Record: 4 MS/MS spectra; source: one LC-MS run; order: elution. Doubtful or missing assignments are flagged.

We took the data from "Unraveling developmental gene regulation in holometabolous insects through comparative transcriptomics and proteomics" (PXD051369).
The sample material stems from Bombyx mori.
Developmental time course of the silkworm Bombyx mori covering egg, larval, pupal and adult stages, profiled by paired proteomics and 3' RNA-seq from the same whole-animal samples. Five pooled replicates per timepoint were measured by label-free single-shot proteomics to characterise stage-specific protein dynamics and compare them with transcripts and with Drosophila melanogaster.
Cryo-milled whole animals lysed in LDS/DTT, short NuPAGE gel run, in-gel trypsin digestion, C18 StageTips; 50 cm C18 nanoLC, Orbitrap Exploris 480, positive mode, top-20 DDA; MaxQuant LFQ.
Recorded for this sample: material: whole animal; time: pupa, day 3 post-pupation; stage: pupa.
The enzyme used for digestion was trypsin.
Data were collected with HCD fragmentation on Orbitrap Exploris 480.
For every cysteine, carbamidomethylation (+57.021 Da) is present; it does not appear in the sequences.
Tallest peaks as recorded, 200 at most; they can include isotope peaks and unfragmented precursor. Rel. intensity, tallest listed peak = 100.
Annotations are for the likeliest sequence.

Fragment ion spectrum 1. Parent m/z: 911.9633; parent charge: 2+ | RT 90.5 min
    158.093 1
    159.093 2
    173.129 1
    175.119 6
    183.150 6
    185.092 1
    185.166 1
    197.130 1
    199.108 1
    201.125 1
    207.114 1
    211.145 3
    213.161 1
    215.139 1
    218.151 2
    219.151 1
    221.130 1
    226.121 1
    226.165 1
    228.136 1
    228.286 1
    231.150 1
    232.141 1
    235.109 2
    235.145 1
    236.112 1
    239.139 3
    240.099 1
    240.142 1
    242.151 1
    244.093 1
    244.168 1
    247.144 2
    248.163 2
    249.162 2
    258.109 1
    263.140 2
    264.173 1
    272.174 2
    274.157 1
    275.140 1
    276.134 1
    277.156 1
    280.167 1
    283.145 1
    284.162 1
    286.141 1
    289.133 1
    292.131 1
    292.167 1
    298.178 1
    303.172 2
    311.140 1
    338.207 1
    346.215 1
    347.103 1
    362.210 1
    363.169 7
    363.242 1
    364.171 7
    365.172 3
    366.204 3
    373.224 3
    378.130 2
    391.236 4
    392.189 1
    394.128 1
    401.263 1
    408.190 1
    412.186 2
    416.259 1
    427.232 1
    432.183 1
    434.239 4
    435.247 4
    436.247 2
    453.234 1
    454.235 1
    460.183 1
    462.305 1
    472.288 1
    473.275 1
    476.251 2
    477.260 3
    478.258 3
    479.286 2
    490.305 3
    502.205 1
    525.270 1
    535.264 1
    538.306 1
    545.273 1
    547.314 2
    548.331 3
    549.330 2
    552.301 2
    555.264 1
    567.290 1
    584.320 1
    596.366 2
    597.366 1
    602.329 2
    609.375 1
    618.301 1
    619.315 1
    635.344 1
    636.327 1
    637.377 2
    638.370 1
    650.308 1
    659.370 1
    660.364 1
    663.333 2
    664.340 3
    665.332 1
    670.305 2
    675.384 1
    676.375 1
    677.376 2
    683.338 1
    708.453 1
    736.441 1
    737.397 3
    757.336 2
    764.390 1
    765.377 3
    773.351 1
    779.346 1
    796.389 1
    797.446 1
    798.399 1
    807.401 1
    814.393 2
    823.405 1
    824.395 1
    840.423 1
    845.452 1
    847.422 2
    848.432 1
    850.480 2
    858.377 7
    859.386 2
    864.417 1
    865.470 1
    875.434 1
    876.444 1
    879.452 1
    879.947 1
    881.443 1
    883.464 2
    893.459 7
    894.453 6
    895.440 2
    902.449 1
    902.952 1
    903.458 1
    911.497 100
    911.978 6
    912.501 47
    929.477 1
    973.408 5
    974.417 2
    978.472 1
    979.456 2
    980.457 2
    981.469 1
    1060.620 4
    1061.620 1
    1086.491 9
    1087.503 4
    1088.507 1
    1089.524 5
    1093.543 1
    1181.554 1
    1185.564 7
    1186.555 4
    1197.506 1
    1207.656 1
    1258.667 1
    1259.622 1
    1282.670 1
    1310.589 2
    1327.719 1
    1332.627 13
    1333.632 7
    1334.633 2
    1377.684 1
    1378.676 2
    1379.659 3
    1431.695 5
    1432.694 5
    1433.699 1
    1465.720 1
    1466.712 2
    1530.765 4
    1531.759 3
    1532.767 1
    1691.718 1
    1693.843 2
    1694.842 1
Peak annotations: 175.119 y1 | 232.141 y2 | 670.305 y6 | 757.336 y7 | 858.377 y8 | 973.408 y9 | 1086.491 y10 | 1185.564 y11 | 1332.627 y12 | 1431.695 y13 | 1530.765 y14 | 1693.843 y15 | 847.422 y15 2+ | 292.167 b2 | 391.236 b3 | 490.305 b4 | 637.377 b5 | 736.441 b6 | 158.093 y1-NH3 | 274.157 b2-H2O | 275.140 b2-NH3 | 373.224 b3-H2O | 472.288 b4-H2O | 473.275 b4-NH3 | 264.173 a2 | 363.242 a3 | 609.375 a5 | 708.453 a6 | 902.449 precursor-H2O 2+ | 346.215 internal VVF | 362.210 internal YVV | 859.386 y8 M+1 | 902.952 precursor-H2O 2+ M+1 | 903.458 precursor-H2O 2+ M+2 | 974.417 y9 M+1 | 1087.503 y10 M+1 | 1088.507 y10 M+2 | 1333.632 y12 M+1 | 1334.633 y12 M+2 | 1432.694 y13 M+1 | 1433.699 y13 M+2 | 1531.759 y14 M+1 | 1532.767 y14 M+2 | 1694.842 y15 M+1
Peptide candidates:
* KYVVFVLDTSGSMYGR selected as M+1 [99%]
Share of listed intensity explained: 24%

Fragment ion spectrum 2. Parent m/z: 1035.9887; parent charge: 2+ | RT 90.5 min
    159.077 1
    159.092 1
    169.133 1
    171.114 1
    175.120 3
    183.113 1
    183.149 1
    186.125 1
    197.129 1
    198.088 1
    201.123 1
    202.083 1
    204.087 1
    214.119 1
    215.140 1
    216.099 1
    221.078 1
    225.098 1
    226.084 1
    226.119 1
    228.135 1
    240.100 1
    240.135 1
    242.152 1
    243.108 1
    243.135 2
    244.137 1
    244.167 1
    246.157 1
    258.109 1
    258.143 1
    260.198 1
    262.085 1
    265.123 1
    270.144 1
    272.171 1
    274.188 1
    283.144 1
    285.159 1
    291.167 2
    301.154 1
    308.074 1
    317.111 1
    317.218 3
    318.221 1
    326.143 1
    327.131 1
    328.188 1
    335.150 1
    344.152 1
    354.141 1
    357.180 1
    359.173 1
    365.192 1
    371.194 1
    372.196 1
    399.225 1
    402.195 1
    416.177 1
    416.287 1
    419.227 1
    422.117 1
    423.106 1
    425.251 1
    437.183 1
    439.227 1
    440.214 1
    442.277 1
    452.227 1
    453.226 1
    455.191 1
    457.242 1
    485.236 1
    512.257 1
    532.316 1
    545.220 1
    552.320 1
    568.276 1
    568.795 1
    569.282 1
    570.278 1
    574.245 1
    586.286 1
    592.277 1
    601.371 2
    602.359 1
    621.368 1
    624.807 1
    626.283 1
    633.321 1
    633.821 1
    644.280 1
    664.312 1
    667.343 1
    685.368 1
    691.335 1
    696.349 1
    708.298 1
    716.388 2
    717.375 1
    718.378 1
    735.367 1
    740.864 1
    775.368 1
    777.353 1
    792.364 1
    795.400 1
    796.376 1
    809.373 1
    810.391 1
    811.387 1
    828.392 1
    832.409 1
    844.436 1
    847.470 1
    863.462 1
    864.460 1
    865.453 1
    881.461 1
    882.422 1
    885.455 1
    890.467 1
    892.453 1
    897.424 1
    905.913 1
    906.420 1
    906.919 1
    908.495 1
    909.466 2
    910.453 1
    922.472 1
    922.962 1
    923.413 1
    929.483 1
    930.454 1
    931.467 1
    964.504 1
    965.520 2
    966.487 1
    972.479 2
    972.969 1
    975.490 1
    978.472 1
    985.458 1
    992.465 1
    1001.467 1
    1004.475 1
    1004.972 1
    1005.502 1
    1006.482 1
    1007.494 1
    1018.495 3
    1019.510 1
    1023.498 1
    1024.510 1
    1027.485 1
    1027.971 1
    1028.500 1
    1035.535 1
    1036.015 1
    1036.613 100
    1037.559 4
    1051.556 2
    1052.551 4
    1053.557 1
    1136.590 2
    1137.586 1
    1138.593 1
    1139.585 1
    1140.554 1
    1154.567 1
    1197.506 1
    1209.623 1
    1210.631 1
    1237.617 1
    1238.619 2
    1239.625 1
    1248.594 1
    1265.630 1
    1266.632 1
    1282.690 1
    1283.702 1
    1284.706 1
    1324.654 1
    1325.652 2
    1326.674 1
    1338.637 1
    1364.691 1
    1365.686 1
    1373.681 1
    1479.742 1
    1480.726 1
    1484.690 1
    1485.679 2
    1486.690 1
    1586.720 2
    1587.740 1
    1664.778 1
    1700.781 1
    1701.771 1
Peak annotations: 260.198 y2 | 317.218 y3 | 416.287 y4 | 601.371 y6 | 716.388 y7 | 863.462 y8 | 964.504 y9 | 1051.556 y10 | 1237.617 y11 | 1324.654 y12 | 1484.690 y13 | 243.135 b2 | 371.194 b3 | 485.236 b4 | 586.286 b5 | 905.913 y16-NH3 2+ | 568.276 b5-H2O | 215.140 a2 | 457.242 a4 | 228.135 internal AVG | 159.092 W immonium | 244.137 b2 M+1 | 318.221 y3 M+1 | 372.196 b3 M+1 | 569.282 b5-H2O M+1 | 864.460 y8 M+1 | 906.420 y16-NH3 2+ M+1 | 906.919 y16-NH3 2+ M+2 | 1052.551 y10 M+1 | 1053.557 y10 M+2 | 1238.619 y11 M+1 | 1239.625 y11 M+2 | 1325.652 y12 M+1
Peptide candidates:
* IEQNTCSWSTFDNAVGIK selected as M+1 [99%]
Share of listed intensity explained: 15%
Protein's organism: Bombyx mori

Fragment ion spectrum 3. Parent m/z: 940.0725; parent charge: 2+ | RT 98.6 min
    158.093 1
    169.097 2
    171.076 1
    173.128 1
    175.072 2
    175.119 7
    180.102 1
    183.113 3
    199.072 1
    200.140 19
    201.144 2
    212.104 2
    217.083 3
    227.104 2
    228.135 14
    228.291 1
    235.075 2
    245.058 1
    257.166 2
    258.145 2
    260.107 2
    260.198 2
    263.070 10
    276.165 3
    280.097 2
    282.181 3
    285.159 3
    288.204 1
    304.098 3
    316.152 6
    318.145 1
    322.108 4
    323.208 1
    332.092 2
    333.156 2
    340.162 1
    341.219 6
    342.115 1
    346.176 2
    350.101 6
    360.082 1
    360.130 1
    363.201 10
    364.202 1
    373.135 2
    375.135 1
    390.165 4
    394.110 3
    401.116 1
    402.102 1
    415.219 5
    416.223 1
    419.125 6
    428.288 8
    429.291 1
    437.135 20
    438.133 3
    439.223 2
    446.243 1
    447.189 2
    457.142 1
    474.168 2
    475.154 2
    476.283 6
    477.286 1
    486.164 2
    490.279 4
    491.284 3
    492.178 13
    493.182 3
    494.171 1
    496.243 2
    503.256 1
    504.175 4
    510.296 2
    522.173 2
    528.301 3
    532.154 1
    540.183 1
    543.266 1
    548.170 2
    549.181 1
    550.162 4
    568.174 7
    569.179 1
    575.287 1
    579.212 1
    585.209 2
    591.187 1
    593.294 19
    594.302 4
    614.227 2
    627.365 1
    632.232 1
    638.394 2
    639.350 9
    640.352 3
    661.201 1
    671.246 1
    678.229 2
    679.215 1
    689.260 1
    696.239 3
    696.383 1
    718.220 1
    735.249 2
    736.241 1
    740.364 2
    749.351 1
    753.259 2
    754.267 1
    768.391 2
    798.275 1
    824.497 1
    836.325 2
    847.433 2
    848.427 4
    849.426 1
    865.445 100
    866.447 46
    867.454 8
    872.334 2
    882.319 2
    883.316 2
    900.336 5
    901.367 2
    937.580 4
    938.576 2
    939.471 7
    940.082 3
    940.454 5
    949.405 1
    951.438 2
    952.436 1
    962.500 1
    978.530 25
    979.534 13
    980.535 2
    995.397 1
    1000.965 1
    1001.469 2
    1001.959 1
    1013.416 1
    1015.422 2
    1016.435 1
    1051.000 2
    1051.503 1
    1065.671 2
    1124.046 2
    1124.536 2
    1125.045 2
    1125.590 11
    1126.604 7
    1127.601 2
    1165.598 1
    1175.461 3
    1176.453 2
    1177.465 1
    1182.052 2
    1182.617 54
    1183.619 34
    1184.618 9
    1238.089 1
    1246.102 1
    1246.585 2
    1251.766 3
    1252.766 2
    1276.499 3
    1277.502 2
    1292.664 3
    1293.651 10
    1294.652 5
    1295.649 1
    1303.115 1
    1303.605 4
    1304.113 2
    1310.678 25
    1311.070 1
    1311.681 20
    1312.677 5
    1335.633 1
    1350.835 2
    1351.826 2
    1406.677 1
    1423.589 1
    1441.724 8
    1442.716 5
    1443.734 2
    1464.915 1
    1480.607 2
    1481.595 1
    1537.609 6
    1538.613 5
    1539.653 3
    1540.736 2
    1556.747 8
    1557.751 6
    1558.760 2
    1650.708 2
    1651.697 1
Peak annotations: 260.198 y2 | 428.288 y4 | 937.580 y9 | 1065.671 y10 | 1251.766 y12 | 1350.835 y13 | 217.083 b2 | 316.152 b3 | 415.219 b4 | 528.301 b5 | 627.365 b6 | 199.072 b2-H2O | 510.296 b5-H2O | 696.383 b7-H2O | 416.223 b4 M+1 | 429.291 y4 M+1 | 938.576 y9 M+1 | 1252.766 y12 M+1
Peptide candidates:
* SEVVIVSVKPDVVVPALK selected as M+1 [50%]

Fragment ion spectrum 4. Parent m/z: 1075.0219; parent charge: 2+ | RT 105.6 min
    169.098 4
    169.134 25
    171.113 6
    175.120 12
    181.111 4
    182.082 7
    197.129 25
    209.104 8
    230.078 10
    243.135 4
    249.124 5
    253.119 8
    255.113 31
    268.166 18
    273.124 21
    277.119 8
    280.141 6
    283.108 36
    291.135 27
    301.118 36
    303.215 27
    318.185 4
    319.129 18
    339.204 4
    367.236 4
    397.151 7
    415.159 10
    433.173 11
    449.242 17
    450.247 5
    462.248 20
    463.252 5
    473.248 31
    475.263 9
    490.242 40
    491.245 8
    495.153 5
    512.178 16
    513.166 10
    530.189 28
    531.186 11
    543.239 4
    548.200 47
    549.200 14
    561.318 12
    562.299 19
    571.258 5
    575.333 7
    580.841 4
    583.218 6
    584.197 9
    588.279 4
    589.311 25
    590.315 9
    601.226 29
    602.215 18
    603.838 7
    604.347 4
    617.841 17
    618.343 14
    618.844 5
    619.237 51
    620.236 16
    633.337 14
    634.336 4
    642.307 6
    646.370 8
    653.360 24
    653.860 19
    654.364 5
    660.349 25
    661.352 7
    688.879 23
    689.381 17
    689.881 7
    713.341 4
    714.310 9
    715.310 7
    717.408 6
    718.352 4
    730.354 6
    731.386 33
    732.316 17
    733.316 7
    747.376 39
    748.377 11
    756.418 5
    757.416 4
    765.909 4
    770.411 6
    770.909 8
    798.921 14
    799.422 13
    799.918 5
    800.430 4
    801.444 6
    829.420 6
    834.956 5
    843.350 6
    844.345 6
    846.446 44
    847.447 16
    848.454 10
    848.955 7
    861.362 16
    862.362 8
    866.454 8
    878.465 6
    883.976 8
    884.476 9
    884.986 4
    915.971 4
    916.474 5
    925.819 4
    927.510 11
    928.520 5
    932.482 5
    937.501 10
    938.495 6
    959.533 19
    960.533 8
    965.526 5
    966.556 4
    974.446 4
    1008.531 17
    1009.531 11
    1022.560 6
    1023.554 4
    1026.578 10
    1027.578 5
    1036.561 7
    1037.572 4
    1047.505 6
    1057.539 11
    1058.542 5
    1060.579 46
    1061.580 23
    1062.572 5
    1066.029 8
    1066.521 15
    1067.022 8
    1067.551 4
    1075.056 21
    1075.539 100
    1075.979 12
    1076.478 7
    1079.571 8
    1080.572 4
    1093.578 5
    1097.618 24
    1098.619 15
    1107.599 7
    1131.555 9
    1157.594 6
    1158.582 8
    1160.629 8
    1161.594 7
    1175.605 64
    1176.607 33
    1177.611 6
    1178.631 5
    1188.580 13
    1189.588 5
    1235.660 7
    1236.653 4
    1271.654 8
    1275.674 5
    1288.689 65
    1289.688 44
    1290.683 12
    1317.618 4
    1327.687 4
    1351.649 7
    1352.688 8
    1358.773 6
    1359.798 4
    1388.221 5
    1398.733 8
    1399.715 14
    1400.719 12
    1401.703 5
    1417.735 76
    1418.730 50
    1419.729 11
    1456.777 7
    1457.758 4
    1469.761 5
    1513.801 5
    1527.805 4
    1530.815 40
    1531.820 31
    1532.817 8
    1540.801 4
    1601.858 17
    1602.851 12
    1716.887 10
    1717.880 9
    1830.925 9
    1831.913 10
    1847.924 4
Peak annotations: 303.215 y2 | 475.263 y4 | 562.299 y5 | 633.337 y6 | 747.376 y7 | 846.446 y8 | 959.533 y9 | 1060.579 y10 | 1175.605 y11 | 1288.689 y12 | 1417.735 y13 | 1530.815 y14 | 765.909 y14 2+ | 1601.858 y15 | 1716.887 y16 | 1830.925 y17 | 915.971 y17 2+ | 319.129 b2 | 433.173 b3 | 548.200 b4 | 619.237 b5 | 732.316 b6 | 861.362 b7 | 974.446 b8 | 730.354 y7-NH3 | 829.420 y8-NH3 | 1157.594 y11-H2O | 1158.582 y11-NH3 | 1271.654 y12-NH3 | 1399.715 y13-H2O | 1513.801 y14-NH3 | 301.118 b2-H2O | 415.159 b3-H2O | 530.189 b4-H2O | 601.226 b5-H2O | 602.215 b5-NH3 | 714.310 b6-H2O | 843.350 b7-H2O | 291.135 a2 | 1066.029 precursor-H2O 2+ | 1066.521 precursor-NH3 2+ | 230.078 internal ND | 243.135 internal LE | 549.200 b4 M+1 | 620.236 b5 M+1 | 634.336 y6 M+1 | 715.310 b6-H2O M+1 | 733.316 b6 M+1 | 748.377 y7 M+1 | 847.447 y8 M+1 | 848.454 y8 M+2 | 862.362 b7 M+1 | 916.474 y17 2+ M+1 | 960.533 y9 M+1 | 1061.580 y10 M+1 | 1067.022 precursor-NH3 2+ M+1 | 1176.607 y11 M+1 | 1177.611 y11 M+2 | 1289.688 y12 M+1 | 1290.683 y12 M+2 | 1400.719 y13-H2O M+1 | 1418.730 y13 M+1 | 1419.729 y13 M+2 | 1531.820 y14 M+1 | 1532.817 y14 M+2 | 1602.851 y15 M+1 | 1717.880 y16 M+1 | 1831.913 y17 M+1
Peptide candidates:
* [Acetyl]-EFNDALELDTIVNASGDRK [75%]